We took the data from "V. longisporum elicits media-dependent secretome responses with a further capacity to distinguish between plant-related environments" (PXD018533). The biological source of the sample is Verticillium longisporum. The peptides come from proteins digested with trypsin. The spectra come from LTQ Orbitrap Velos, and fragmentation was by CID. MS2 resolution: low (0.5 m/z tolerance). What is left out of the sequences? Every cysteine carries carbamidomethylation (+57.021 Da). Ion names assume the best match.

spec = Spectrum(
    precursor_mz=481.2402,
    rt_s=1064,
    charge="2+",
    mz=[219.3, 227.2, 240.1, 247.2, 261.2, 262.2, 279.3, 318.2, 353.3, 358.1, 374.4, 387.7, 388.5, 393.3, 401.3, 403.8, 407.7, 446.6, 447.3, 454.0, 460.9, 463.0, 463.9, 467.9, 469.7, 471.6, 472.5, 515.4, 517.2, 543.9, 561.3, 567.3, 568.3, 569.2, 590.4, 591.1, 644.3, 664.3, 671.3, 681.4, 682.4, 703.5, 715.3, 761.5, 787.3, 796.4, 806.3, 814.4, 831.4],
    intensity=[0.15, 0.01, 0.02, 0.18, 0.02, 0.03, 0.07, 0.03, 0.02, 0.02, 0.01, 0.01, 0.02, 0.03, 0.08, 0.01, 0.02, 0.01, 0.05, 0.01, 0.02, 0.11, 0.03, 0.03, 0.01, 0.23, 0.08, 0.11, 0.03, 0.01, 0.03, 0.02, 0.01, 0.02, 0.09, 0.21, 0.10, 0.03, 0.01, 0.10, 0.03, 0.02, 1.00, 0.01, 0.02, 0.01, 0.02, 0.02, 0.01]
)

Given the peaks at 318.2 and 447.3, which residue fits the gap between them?
The gap amounts to 129.1; the matching residue is glutamate (E) at residue mass 129.0.

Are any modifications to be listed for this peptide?
None.

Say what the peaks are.
715.3 → y6
247.2 → b2
219.3 → a2
515.4 → y4
644.3 → y5
401.3 → y3
447.3 → b4
318.2 → b3
561.3 → b5
358.1 → y6++

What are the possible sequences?
FVAENPER (secure, 99%)

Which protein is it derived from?
Thiamine pyrimidine synthase (BN1723_010777, A0A0G4L264), residues 253 to 260; the same sequence is also encoded elsewhere (other genes: 2).

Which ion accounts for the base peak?
Ion: y6. m/z: 715.3. Corresponds to the last 6 residues (AENPER), charge 1+.